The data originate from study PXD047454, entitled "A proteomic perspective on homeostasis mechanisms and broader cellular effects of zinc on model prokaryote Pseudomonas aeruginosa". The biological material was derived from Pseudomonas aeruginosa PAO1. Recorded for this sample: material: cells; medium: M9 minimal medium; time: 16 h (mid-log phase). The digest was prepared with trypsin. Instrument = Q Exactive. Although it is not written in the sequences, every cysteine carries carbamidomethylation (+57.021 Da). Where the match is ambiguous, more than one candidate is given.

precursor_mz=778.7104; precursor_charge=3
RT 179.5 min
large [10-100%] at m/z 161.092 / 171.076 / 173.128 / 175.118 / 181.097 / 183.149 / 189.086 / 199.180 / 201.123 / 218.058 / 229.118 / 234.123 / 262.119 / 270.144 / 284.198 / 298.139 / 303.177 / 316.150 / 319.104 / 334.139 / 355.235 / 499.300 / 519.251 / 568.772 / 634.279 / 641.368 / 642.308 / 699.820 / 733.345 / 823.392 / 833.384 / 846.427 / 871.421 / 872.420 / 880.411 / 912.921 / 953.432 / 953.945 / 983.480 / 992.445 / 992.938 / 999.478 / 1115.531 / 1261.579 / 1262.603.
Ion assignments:
- y1+, 175.118
- y5+, 499.300
- y7+, 641.368
- y9+, 871.421
- y10+, 999.478
- y11++, 568.772
- y12++, 642.308
- y13++, 699.820
- y17++, 953.432
- b2+, 229.118
- b3+, 316.150
- b3-H2O+, 298.139
- a2+, 201.123
- y9+ isotope, 872.420
Plausible peptides: {"LDSLFNFVDFHQDDAAPAGVR": "firm, 99%"}
Modifications: none
Formula: C105H152N28O33
Error: +0.7 ppm
Intensity explained: 36%
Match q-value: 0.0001
Source protein: AMB antimetabolite synthetase AmbE (ambE, Q9I1H3)
Species: Pseudomonas aeruginosa
Observed mass: 2333.109 Da
Probably mixed in: STYCGTFGAEFMHIVDSEQR/3 at m/z 779.01, with b2+ 189.086, y2+ 303.177, y4+ 519.251, y5+ 634.279, y6+ 733.345, y7+ 846.427, y8+ 983.480